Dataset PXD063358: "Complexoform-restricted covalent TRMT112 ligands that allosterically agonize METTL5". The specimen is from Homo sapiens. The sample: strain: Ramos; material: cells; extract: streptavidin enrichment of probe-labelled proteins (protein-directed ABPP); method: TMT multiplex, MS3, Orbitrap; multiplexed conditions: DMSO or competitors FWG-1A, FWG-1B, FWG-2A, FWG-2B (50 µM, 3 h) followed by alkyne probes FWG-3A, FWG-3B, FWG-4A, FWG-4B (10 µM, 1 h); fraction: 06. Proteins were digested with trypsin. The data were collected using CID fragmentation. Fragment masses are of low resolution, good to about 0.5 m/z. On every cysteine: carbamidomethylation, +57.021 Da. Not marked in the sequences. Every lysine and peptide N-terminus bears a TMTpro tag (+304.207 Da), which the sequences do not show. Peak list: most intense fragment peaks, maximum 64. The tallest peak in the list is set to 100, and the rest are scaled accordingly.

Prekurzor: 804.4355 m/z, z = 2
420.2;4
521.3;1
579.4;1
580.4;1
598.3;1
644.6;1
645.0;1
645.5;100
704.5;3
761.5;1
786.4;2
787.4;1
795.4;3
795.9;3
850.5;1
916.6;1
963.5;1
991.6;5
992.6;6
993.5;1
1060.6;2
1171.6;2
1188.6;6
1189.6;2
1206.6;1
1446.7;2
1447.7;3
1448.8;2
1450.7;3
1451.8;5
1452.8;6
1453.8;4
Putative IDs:
1) DQGSSALSGVGGIR (probable)
Modifications: only the fixed ones; Precursor error: -2.2 ppm; Bond coverage: 4 of 13; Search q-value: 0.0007; From protein: DNA-binding protein Ikaros (IKZF1, Q13422); Position in protein: 98-111; Precursor neutral mass: 1606.856 Da; Stretches of unproven order: G3-L7, S8-V10, G11-R14
Labelled peaks: 420.2 = b1, 645.5 = y7, 795.4 = p-18^2+, 963.5 = b7, 1060.6 = y12, 1206.6 = b10